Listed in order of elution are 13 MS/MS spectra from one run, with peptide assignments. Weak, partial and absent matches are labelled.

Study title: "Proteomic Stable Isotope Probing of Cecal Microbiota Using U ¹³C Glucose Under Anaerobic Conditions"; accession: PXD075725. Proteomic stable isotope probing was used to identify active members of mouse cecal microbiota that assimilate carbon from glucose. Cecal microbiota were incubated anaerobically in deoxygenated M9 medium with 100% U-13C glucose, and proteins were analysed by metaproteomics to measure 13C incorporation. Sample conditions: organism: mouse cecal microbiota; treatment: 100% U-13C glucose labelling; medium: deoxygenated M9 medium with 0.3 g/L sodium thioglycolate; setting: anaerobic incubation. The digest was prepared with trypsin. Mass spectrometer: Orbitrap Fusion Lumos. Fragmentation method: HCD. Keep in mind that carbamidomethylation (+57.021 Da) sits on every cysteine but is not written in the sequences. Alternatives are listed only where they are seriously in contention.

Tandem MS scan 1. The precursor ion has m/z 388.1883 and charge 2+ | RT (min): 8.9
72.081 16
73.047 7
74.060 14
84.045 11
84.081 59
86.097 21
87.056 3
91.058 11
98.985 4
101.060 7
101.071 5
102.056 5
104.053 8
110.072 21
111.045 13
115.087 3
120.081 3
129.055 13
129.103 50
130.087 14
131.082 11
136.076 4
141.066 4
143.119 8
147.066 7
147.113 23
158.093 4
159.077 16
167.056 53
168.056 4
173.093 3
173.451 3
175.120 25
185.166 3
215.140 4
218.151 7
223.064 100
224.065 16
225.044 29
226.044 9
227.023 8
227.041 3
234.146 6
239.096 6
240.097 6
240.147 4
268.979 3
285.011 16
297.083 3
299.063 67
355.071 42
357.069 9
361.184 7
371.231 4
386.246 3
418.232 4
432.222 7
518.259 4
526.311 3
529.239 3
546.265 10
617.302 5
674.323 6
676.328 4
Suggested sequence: TGANAGER - probable, 90%
Peak labels: 175.12 [y1]; 361.18 [y3]; 432.22 [y4]; 546.27 [y5]; 617.30 [y6]; 674.32 [y7]; 159.08 [b2]; 158.09 [y1-NH3]; 529.24 [y5-NH3]; 141.07 [b2-H2O]; 74.06 [a1]; 131.08 [a2]; 84.05 [Imm-E-H2O]; 87.06 [Imm-N]; 102.06 [Imm-E]

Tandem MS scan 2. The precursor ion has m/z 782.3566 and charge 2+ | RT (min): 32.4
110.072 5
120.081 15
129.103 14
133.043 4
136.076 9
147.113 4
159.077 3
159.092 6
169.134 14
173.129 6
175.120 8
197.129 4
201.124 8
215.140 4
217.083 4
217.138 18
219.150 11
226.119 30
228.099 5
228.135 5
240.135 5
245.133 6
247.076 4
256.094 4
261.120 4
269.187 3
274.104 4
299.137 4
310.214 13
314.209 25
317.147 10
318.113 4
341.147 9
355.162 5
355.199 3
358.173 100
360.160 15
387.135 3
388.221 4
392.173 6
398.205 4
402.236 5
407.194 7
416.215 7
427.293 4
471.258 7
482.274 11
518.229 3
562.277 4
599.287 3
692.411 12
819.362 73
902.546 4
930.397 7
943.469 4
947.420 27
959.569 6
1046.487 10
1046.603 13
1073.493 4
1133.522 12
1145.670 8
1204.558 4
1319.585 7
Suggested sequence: LMDASVQPCGLGCR - secure, 99%
Peak labels: 175.12 [y1]; 392.17 [y3]; 562.28 [y5]; 819.36 [y7]; 947.42 [y8]; 1046.49 [y9]; 1133.52 [y10]; 1204.56 [y11]; 1319.59 [y12]; 245.13 [b2]; 360.16 [b3]; 518.23 [b5]; 930.40 [y8-NH3]; 599.29 [b6-H2O]; 217.14 [a2]; 228.14 [int. GLG]; 256.09 [int. DAS-H2O]; 274.10 [int. DAS]; 318.11 [int. MDA]; 133.04 [Imm-C(cam)]
Probably co-isolated: STGAVVSGPIPLPTHK, charge 2, m/z 780.94; its peaks: 147.11 [y1]; 317.15 [b4]; 416.22 [b5]; 482.27 [y4]; 692.41 [y6]; 902.55 [y8]; 959.57 [y9]; 1046.60 [y10]; 1145.67 [y11]

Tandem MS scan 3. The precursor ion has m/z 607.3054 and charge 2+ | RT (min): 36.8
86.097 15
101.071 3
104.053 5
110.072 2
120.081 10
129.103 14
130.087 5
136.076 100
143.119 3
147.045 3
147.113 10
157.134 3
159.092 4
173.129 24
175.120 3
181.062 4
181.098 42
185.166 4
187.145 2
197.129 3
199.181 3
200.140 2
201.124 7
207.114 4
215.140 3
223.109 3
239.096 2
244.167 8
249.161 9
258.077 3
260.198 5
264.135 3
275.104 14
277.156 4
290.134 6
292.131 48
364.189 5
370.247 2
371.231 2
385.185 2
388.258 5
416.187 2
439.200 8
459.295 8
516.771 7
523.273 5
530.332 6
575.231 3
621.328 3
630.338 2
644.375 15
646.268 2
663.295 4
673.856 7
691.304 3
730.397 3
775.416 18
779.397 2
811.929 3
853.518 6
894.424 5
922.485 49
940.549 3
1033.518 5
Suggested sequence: YQFMNAAQIK - secure, 99%
Peak labels: 147.11 [y1]; 260.20 [y2]; 388.26 [y3]; 459.30 [y4]; 530.33 [y5]; 644.38 [y6]; 775.42 [y7]; 922.49 [y8]; 292.13 [b2]; 439.20 [b3]; 129.10 [y1-H2O]; 130.09 [y1-NH3]; 370.25 [y3-H2O]; 371.23 [y3-NH3]; 1033.52 [y9-NH3]; 275.10 [b2-NH3]; 264.14 [a2]; 385.19 [int. NAAQ]; 86.10 [Imm-L/I]; 101.07 [Imm-Q]; 104.05 [Imm-M]; 120.08 [Imm-F]; 136.08 [Imm-Y]

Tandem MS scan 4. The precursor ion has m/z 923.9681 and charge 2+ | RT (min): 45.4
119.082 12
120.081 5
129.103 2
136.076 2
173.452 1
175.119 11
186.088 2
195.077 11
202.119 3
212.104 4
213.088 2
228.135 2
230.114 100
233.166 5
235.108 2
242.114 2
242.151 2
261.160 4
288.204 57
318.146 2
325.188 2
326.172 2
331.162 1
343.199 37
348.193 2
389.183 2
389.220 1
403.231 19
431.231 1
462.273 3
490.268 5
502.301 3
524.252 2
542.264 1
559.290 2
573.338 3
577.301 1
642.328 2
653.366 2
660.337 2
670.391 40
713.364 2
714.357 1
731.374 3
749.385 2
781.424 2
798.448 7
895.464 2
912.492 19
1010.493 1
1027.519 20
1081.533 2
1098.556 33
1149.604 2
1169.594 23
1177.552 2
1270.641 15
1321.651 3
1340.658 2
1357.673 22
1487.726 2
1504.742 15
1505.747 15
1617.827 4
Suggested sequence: TQIFSTAADNQPAVDIR - secure, 99%
Peak labels: 175.12 [y1]; 288.20 [y2]; 403.23 [y3]; 502.30 [y4]; 573.34 [y5]; 670.39 [y6]; 798.45 [y7]; 912.49 [y8]; 1027.52 [y9]; 1098.56 [y10]; 1169.59 [y11]; 1270.64 [y12]; 1357.67 [y13]; 1504.74 [y14]; 1617.83 [y15]; 230.11 [b2]; 343.20 [b3]; 490.27 [b4]; 577.30 [b5]; 749.39 [b7]; 1177.55 [b11]; 653.37 [y6-NH3]; 781.42 [y7-NH3]; 895.46 [y8-NH3]; 1010.49 [y9-NH3]; 1081.53 [y10-NH3]; 1340.66 [y13-NH3]; 1487.73 [y14-NH3]; 212.10 [b2-H2O]; 213.09 [b2-NH3]; 325.19 [b3-H2O]; 326.17 [b3-NH3]; 559.29 [b5-H2O]; 660.34 [b6-H2O]; 731.37 [b7-H2O]; 202.12 [a2]; 462.27 [a4]; 233.17 [int. IF-CO]; 235.11 [int. FS]; 242.15 [int. QI]; 261.16 [int. IF]; 331.16 [int. STAA]; 348.19 [int. IFS]; 389.22 [int. QIF]; 120.08 [Imm-F]; 1505.75 [y14 iso1]

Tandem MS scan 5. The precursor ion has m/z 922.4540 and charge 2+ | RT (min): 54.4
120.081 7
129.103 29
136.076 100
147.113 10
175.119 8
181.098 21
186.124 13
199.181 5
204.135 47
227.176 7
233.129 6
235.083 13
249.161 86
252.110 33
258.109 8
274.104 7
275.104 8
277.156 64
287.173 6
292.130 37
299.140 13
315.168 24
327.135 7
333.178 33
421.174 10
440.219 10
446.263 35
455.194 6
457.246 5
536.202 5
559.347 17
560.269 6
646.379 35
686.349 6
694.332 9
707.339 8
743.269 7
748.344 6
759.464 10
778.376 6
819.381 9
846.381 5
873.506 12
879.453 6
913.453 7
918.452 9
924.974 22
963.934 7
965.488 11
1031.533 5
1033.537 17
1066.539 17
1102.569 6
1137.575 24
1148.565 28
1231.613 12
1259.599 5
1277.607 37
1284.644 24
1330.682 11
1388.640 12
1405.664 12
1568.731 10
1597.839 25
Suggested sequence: SGETGKFATSAMSIFGPR - probable, 90%
Peak labels: 175.12 [y1]; 965.49 [y9]; 1066.54 [y10]; 1137.58 [y11]; 1284.64 [y12]; 274.10 [b3]; 560.27 [b6]; 707.34 [b7]; 778.38 [b8]; 440.22 [b9^2]; 913.45 [precursor-H2O^2]; 120.08 [Imm-F]
Probably co-isolated: IYYQEDCNLSLLEGK, charge 2, m/z 922.94; its peaks: 147.11 [y1]; 204.14 [y2]; 277.16 [b2]; 333.18 [y3]; 446.26 [y4]; 559.35 [y5]; 646.38 [y6]; 759.46 [y7]; 873.51 [y8]; 1033.54 [y9]; 1148.57 [y10]; 1277.61 [y11]; 1405.66 [y12]; 1568.73 [y13]

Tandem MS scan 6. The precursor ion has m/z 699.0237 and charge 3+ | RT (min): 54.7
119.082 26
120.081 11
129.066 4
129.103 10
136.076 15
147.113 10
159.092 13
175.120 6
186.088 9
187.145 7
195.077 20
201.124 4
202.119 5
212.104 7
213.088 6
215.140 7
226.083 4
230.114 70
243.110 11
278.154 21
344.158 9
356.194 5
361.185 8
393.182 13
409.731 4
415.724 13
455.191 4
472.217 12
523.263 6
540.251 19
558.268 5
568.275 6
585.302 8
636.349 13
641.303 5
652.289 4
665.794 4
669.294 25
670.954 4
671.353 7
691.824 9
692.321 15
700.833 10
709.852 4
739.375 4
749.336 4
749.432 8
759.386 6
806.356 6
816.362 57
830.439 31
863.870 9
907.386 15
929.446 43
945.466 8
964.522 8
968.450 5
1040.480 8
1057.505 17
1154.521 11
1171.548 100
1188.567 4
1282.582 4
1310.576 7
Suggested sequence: AHGSVAIISAGWDPGSDSIVR - probable, 90%
Peak labels: 175.12 [y1]; 830.44 [y8]; 415.72 [y8^2]; 945.47 [y9]; 1188.57 [y11]; 523.26 [b6]; 636.35 [b7]; 749.43 [b8]; 964.52 [b11]; 1171.55 [y11-NH3]; 409.73 [b9-H2O^2]; 159.09 [Imm-W]

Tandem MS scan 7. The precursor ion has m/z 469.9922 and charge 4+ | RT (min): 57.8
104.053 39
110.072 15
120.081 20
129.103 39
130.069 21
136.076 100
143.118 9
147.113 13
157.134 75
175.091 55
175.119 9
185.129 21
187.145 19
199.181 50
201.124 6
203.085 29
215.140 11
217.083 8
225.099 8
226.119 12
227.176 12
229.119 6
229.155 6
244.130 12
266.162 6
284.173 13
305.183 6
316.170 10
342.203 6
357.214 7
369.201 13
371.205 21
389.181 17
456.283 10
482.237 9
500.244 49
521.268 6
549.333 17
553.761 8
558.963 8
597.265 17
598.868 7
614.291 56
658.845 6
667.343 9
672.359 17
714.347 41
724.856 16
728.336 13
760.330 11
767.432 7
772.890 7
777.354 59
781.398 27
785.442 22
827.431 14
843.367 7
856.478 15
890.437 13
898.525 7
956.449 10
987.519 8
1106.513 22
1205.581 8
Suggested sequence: MALLDKVSEIYNESHK - secure, 99%
Peak labels: 147.11 [y1]; 284.17 [y2]; 371.21 [y3]; 500.24 [y4]; 614.29 [y5]; 777.35 [y6]; 389.18 [y6^2]; 890.44 [y7]; 1106.51 [y9]; 553.76 [y9^2]; 1205.58 [y10]; 667.34 [y11^2]; 724.86 [y12^2]; 781.40 [y13^2]; 521.27 [y13^3]; 558.96 [y14^3]; 203.09 [b2]; 316.17 [b3]; 987.52 [b9]; 129.10 [y1-H2O]; 266.16 [y2-H2O]; 482.24 [y4-H2O]; 597.27 [y5-NH3]; 760.33 [y6-NH3]; 772.89 [y13-NH3^2]; 175.09 [a2]; 157.13 [int. AL-CO]; 185.13 [int. AL]; 199.18 [int. LL-CO]; 201.12 [int. LD-CO]; 217.08 [int. SE]; 225.10 [int. SH]; 227.18 [int. LL]; 229.12 [int. LD]; 244.13 [int. DK]; 342.20 [int. LLD]; 357.21 [int. LDK]; 456.28 [int. LDKV]; 104.05 [Imm-M]; 110.07 [Imm-H]; 136.08 [Imm-Y]

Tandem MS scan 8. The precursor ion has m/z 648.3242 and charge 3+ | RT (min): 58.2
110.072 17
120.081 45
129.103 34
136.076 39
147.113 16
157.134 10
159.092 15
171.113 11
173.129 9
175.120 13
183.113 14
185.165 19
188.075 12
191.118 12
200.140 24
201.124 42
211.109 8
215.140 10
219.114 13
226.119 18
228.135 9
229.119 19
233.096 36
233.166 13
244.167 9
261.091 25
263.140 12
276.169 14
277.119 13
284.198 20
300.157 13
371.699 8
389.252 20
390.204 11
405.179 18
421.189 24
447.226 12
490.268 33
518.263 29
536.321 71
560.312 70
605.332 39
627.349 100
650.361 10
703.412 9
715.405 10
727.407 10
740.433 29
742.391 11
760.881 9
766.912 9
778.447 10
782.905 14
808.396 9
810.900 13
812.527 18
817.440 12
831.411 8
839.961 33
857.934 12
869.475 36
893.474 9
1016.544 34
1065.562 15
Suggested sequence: EVVFKDMSNDEIFITR - secure, 99%
Peak labels: 175.12 [y1]; 276.17 [y2]; 389.25 [y3]; 536.32 [y4]; 778.45 [y6]; 893.47 [y7]; 808.40 [y13^2]; 857.93 [y14^2]; 229.12 [b2]; 211.11 [b2-H2O]; 831.41 [b7-H2O]; 201.12 [a2]; 390.20 [int. EIF]; 490.27 [int. VFKD]; 120.08 [Imm-F]

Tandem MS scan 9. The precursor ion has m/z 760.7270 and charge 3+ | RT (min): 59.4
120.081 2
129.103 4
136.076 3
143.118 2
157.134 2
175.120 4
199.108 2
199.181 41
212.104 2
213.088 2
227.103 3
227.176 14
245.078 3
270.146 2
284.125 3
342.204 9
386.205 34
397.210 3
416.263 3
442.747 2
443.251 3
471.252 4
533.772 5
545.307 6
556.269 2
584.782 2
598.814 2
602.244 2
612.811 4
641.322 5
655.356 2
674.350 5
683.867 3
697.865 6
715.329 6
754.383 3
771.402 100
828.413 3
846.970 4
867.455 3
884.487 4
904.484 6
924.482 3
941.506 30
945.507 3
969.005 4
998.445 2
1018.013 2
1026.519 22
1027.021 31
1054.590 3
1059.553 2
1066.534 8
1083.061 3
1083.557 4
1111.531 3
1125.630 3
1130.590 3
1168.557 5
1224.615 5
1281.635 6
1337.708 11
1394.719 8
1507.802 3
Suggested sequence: ALIKENFEPATPEAFNAYVR - uncertain, 60% or something else - uncertain, 40%
Peak labels: 175.12 [y1]; 1066.53 [y9]; 533.77 [y9^2]; 945.51 [b8]; 598.81 [b11-H2O^2]; 157.13 [a2]; 120.08 [Imm-F]; 136.08 [Imm-Y]

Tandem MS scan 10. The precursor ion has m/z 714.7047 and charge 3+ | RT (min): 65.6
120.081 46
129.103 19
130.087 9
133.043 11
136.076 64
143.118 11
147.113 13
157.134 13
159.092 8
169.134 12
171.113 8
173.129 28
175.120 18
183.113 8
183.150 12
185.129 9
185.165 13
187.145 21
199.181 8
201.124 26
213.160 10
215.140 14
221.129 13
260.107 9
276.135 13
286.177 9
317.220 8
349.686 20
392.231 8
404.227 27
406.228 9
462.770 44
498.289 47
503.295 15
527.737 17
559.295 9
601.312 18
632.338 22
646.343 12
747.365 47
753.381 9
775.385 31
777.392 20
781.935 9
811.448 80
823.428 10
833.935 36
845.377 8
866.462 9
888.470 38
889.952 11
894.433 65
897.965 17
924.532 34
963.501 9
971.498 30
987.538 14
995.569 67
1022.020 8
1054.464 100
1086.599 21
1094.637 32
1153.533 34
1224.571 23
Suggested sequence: VTFQLNDTHPTVAVAELMR - probable, 90%
Peak labels: 175.12 [y1]; 1086.60 [y10]; 777.39 [y14^2]; 833.94 [y15^2]; 897.97 [y16^2]; 971.50 [y17^2]; 1022.02 [y18^2]; 201.12 [b2]; 601.31 [y5-H2O]; 183.11 [b2-H2O]; 173.13 [a2]; 120.08 [Imm-F]

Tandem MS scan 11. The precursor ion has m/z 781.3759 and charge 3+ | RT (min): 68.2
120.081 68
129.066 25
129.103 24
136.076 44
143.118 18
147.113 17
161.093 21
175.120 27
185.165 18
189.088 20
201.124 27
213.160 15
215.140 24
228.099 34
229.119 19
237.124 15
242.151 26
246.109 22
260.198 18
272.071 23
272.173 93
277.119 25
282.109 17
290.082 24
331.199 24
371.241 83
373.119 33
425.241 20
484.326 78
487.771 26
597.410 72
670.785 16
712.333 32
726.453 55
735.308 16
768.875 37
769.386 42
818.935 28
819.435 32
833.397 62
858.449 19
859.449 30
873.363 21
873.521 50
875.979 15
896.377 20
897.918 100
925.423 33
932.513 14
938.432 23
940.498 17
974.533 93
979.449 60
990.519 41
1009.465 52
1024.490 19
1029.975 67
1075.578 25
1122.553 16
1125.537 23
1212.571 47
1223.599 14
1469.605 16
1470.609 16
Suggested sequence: LTNEHGEDLTDDEFELLVPR - secure, 99%
Peak labels: 175.12 [y1]; 272.17 [y2]; 371.24 [y3]; 484.33 [y4]; 597.41 [y5]; 726.45 [y6]; 873.52 [y7]; 215.14 [b2]; 896.38 [b8]; 1009.47 [b9]; 670.79 [b12^2]; 1469.61 [b13]; 735.31 [b13^2]; 873.36 [b15^2]; 120.08 [Imm-F]; 1470.61 [b13 iso1]

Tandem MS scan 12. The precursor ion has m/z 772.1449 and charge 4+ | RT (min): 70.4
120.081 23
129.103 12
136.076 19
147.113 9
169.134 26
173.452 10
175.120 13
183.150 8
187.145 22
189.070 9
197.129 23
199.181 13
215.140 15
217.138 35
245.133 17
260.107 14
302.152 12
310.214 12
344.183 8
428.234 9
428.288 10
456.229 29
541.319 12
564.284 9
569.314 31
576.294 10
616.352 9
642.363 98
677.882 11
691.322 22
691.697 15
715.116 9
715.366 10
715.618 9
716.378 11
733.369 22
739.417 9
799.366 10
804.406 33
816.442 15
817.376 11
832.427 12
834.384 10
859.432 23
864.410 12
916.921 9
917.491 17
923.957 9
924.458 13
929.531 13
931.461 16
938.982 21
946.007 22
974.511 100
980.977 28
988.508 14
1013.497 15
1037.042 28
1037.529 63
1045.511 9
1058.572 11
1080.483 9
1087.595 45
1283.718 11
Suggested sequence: TPGFEPSTPVPVGGVILAEGNIEYNTDRR - uncertain, 60% or something else - uncertain, 40%
Peak labels: 175.12 [y1]; 832.43 [y14^2]; 938.98 [y17^2]; 988.51 [y18^2]; 1037.04 [y19^2]; 691.70 [y19^3]; 817.38 [b8]; 1013.50 [b10]; 428.23 [y3-H2O]; 799.37 [b8-H2O]; 120.08 [Imm-F]; 136.08 [Imm-Y]
Probably co-isolated: MGAPVIGLIDCAGIR, charge 2, m/z 771.91; its peaks: 189.07 [b2]; 260.11 [b3]; 456.23 [b5]; 569.31 [b6]; 576.29 [y5]; 691.32 [y6]; 739.42 [b8]; 804.41 [y7]; 917.49 [y8]; 974.51 [y9]; 1087.60 [y10]; 1283.72 [y12]

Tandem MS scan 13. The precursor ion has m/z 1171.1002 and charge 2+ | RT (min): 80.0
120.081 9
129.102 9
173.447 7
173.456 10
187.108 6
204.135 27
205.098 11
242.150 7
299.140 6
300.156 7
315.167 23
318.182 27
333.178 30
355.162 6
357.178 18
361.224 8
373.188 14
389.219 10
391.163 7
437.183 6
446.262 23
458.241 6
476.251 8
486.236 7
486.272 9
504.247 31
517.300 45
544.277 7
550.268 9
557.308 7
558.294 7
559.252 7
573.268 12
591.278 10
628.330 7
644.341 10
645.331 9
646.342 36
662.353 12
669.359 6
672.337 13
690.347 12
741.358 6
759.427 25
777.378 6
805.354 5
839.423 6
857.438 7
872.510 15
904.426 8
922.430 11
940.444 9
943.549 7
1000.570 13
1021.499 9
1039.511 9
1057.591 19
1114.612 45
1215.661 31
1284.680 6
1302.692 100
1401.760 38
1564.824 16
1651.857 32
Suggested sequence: FGLADSVSYVSTGGGALLEAIEGK - secure, 99%
Peak labels: 204.14 [y2]; 333.18 [y3]; 446.26 [y4]; 517.30 [y5]; 646.34 [y6]; 759.43 [y7]; 872.51 [y8]; 943.55 [y9]; 1000.57 [y10]; 1057.59 [y11]; 1114.61 [y12]; 1215.66 [y13]; 1302.69 [y14]; 1401.76 [y15]; 1564.82 [y16]; 1651.86 [y17]; 205.10 [b2]; 318.18 [b3]; 389.22 [b4]; 504.25 [b5]; 591.28 [b6]; 690.35 [b7]; 777.38 [b8]; 940.44 [b9]; 1039.51 [b10]; 129.10 [y1-H2O]; 187.11 [y2-NH3]; 315.17 [y3-H2O]; 628.33 [y6-H2O]; 1284.68 [y14-H2O]; 486.24 [b5-H2O]; 573.27 [b6-H2O]; 672.34 [b7-H2O]; 922.43 [b9-H2O]; 1021.50 [b10-H2O]; 361.22 [a4]; 476.25 [a5]; 662.35 [a7]; 242.15 [int. GLA]; 300.16 [int. LAD]; 357.18 [int. GLAD]; 120.08 [Imm-F]